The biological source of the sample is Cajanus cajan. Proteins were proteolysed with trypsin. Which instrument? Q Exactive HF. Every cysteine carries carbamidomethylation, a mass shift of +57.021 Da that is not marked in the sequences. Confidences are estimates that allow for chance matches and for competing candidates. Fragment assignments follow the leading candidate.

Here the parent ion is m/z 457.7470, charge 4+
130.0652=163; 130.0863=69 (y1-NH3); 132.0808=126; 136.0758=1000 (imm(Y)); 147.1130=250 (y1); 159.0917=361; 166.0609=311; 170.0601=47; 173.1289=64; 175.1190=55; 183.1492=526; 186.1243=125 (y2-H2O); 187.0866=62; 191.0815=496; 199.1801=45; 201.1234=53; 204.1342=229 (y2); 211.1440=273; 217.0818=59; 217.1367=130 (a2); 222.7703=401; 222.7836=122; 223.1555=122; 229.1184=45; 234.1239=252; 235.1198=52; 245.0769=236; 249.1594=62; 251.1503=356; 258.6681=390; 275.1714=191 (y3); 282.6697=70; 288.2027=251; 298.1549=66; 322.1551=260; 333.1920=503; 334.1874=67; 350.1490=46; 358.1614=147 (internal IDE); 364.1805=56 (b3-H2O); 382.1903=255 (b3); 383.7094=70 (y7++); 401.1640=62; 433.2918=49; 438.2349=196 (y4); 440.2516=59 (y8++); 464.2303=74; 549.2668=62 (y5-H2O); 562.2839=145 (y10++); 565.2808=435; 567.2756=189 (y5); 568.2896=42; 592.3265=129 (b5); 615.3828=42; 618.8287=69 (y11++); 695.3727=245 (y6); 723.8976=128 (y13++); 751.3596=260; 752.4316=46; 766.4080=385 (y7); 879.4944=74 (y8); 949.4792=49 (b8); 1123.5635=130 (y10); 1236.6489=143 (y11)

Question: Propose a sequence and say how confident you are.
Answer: MIHPIIDELAKEYAGK
Conf.: high

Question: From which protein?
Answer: Thioredoxin domain-containing protein (KK1_014298, A0A151SVR2), residues 112 to 127.

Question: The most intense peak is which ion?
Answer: m/z 136.0758 is due to imm(Y), that is, the immonium ion of tyrosine.

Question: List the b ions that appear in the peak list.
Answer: b3, b5 and b8.